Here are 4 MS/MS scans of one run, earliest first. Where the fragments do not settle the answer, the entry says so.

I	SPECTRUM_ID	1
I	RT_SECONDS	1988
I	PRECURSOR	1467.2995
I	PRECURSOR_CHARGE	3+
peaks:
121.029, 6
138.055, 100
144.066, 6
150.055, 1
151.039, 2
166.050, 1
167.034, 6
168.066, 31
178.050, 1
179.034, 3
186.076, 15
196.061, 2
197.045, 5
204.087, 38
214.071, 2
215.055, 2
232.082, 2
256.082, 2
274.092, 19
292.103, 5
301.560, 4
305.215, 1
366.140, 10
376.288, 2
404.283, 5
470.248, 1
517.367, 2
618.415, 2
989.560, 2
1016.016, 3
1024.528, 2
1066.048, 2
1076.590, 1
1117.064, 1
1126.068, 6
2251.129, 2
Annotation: 470.248: y4+, 404.283: b1+, 517.367: b2+, 618.415: b3+, 989.560: b6+, 1076.590: b7+, 376.288: a1+, 138.055: HexNAc fragment, 144.066: HexNAc fragment, 168.066: HexNAc-2H2O, 186.076: HexNAc-H2O, 204.087: HexNAc, 274.092: NeuAc-H2O, 292.103: NeuAc, 366.140: HexHexNAc, 1024.528: Y0++, 1126.068: Y1++, 2251.129: Y1+, 305.215: whole tag
Rank 1: [+304.2071]-VLTNQESPYQNHTGR with an N-glycan of about 2352 Da, composition not settled, fairly high, 90%

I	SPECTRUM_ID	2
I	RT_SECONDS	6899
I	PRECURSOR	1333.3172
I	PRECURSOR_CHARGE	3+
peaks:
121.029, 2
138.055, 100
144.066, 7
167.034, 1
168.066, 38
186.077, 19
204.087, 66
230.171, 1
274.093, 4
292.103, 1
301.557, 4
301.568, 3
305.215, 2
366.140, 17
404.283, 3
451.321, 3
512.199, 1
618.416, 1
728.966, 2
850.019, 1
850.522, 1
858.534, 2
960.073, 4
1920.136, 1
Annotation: 451.321: y1+, 404.283: b1+, 618.416: b3+, 138.055: HexNAc fragment, 144.066: HexNAc fragment, 168.066: HexNAc-2H2O, 186.077: HexNAc-H2O, 204.087: HexNAc, 366.140: HexHexNAc, 512.199: HexHexNAcFuc, 858.534: Y0++, 960.073: Y1++, 305.215: whole tag
Rank 1: [+304.2071]-VLTLANFTTK[+304.2071] with an N-glycan of about 2280 Da, composition not settled, taking the precursor as the M+2 isotope peak, fairly high, 90%

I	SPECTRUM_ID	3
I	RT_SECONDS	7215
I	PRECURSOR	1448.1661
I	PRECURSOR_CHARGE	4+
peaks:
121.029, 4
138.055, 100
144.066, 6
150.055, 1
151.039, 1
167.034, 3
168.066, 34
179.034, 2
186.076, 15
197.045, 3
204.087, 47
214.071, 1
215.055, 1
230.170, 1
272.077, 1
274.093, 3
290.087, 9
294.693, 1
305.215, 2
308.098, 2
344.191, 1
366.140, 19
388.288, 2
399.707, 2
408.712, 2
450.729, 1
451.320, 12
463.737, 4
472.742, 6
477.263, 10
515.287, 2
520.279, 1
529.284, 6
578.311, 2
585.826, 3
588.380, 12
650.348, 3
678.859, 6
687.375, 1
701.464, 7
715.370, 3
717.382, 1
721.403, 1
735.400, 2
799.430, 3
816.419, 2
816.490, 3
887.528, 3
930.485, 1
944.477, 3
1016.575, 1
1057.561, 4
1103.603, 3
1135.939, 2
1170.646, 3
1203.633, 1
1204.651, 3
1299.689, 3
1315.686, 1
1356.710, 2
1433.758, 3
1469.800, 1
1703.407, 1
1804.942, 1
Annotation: -
Rank 1: unidentified

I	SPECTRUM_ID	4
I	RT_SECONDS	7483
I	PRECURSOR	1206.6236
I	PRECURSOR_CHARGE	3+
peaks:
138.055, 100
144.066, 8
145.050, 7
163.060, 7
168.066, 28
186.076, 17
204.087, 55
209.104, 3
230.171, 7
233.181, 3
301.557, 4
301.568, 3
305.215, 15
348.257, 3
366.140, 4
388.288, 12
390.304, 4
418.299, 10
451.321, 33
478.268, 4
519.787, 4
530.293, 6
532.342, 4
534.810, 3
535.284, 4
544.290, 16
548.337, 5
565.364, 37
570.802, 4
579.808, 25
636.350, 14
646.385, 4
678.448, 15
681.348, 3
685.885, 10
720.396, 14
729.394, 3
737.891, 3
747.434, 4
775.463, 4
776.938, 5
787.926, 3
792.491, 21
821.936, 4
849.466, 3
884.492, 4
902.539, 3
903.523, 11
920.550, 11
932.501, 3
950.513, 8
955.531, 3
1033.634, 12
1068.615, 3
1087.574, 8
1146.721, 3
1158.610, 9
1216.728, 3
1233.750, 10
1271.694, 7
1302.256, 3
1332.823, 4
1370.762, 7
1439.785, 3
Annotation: -
Rank 1: no confident match

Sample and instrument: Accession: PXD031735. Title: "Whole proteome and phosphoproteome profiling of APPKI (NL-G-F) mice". The material is from Mus musculus. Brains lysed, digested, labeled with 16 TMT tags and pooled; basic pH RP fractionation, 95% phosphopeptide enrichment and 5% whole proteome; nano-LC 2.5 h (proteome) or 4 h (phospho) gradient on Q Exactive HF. The sample: material: brain. The protease used was trypsin. Acquisition details: instrument Q Exactive HF, fragmentation HCD.